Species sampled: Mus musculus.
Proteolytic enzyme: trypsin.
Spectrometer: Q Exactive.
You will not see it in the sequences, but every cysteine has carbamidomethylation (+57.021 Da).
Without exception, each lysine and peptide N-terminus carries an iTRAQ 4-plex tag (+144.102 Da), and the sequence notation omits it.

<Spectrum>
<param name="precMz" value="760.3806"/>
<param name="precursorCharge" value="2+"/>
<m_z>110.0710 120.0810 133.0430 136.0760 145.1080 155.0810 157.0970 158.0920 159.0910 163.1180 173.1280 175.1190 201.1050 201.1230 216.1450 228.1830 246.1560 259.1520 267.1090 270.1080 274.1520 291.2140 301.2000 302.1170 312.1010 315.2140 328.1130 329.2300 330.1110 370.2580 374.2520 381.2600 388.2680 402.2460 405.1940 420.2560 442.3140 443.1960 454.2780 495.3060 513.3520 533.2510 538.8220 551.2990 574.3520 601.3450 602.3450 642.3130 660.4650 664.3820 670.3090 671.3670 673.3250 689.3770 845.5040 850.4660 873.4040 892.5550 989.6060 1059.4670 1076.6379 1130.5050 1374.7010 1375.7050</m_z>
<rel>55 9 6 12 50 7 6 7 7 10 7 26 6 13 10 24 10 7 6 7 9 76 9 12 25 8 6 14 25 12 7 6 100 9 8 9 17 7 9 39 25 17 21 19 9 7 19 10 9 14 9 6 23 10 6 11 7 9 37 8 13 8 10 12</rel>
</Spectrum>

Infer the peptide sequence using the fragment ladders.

The precursor has m/z 760.3806 and charge 2+, which gives a neutral mass of 1518.747 Da.

y series read C-terminus first; origin at water plus a proton (19.018):
y1 291.2140: +272.1962 = K(+144.10)
y2 420.2560: +129.0420 = E
y3 551.2990: +131.0430 = M
y4 664.3820: +113.0830 = L/I
y5 850.4660: +186.0840 = W
MH+ minus the last y ion: 669.29 = a gap, not read here

b ladder from the N-terminus, baseline proton = 1.007:
b1 274.1520: +273.1447 = E with the terminal +144.10
b2 405.1940: +131.0420 = M
b3 533.2510: +128.0570 = Q
b4 670.3090: +137.0580 = H

Match: EMQHWIMEK, calculated mass 1518.757 Da. These steps cannot tell L from I.

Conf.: fairly confident, 90%
Fragment matches: 110.0710 [imm H] | 145.1080 [tag ion] | 159.0910 [imm W] | 246.1560 [a1+] | 274.1520 [b1+] | 291.2140 [y1+] | 402.2460 [y2-H2O+] | 405.1940 [b2+] | 420.2560 [y2+] | 533.2510 [b3+] | 551.2990 [y3+] | 642.3130 [a4+] | 664.3820 [y4+] | 670.3090 [b4+] | 850.4660 [y5+]